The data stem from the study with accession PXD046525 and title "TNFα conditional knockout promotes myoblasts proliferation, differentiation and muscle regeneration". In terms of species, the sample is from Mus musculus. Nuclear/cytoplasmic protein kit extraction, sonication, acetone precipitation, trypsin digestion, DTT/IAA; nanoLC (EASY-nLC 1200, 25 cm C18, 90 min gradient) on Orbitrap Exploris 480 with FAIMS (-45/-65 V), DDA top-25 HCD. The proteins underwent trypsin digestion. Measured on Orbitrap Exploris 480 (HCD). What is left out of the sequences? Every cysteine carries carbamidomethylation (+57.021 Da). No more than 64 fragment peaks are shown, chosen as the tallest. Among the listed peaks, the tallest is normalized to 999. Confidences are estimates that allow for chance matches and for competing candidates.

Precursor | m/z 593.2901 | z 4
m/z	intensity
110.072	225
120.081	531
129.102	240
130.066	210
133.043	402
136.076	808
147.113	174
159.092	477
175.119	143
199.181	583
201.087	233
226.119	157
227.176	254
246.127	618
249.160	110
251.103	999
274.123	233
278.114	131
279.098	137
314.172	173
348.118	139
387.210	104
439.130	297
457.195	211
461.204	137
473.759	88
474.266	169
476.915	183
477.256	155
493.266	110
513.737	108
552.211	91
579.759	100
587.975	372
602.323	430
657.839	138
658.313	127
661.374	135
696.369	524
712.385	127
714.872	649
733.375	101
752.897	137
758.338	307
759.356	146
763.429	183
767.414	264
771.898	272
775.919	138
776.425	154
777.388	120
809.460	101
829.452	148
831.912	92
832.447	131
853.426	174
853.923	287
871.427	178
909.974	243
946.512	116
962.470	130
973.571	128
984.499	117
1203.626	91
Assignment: DYCILYNPQWAHLPHDLSK
ID confidence: high, 99%
Not ruled out: none
Modifications: only the fixed ones
Calculated mass: 2369.1263 Da
Precursor mass error: +2.1 ppm
Intensity explained: 62%
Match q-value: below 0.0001
Organism: Mus musculus
Precursor neutral mass: 2369.131 Da
Order taken from the database: D1-Y2, P8-Q9, W10-A11, P14-S18
Ions assigned:
110.072  Imm-H
129.102  y1-H2O
133.043  Imm-C(cam)
136.076  Imm-Y
147.113  y1
159.092  Imm-W
199.181  internal-IL-CO
226.119  internal-PQ
227.176  internal-IL
246.127  internal-CI-CO
251.103  a2
274.123  internal-CI
278.114  internal-YN
279.098  b2
387.210  internal-CIL
439.130  b3
473.759  y8^2
476.915  y12^3
552.211  b4
602.323  y10^2
657.839  y11-NH3^2
696.369  y6
714.872  y12^2
733.375  internal-PQWAHL
771.898  y13^2
809.460  y7
853.426  y14^2
853.923  y14^2 13C
909.974  y15^2
946.512  y8
1203.626  y10